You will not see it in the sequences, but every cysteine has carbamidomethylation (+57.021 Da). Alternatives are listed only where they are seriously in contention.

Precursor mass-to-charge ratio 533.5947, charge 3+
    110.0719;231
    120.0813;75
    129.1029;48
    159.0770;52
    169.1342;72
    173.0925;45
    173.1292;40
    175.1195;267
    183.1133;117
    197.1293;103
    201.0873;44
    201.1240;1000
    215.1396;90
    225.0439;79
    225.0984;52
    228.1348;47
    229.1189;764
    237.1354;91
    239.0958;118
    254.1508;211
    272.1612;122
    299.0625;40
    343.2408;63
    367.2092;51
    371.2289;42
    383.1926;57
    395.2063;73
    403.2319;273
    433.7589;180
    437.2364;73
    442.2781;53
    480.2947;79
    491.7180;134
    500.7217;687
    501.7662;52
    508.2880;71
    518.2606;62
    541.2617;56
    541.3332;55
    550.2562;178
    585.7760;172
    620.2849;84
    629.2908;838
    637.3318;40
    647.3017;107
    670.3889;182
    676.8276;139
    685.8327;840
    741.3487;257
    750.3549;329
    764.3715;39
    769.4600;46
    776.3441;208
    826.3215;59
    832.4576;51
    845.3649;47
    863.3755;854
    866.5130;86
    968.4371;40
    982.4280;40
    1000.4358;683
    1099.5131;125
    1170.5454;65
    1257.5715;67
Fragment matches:
mz,ion
110.0719,H immonium
159.0770,int. SA
175.1195,y1
201.1240,a2
225.0984,int. HS
229.1189,b2
237.1354,int. VH
254.1508,int. ISA-H2O
272.1612,int. ISA
371.2289,int. ISAV
395.2063,int. SAVH
403.2319,y3
491.7180,y8-H2O++
500.7217,y8++
518.2606,y4
541.2617,b10++
550.2562,y9++
585.7760,y10++
620.2849,y11-H2O++
629.2908,y11++
647.3017,y5
676.8276,y12-H2O++
685.8327,y12++
741.3487,y13-H2O++
750.3549,y13++
776.3441,y6
845.3649,y7-H2O
863.3755,y7
982.4280,y8-H2O
1000.4358,y8
1099.5131,y9
1170.5454,y10
1257.5715,y11
Sequence: VQ(+0.98)ISAVHSEEDIDR
Reliability: secure, 99%
Elemental formula: C66H107N19O27
Monoisotopic mass: 1597.7584 Da
Matched intensity: 81%
Measured neutral mass: 1597.762 Da

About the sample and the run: Source species: Homo sapiens. Peptides were generated by digestion with trypsin. These are HCD spectra.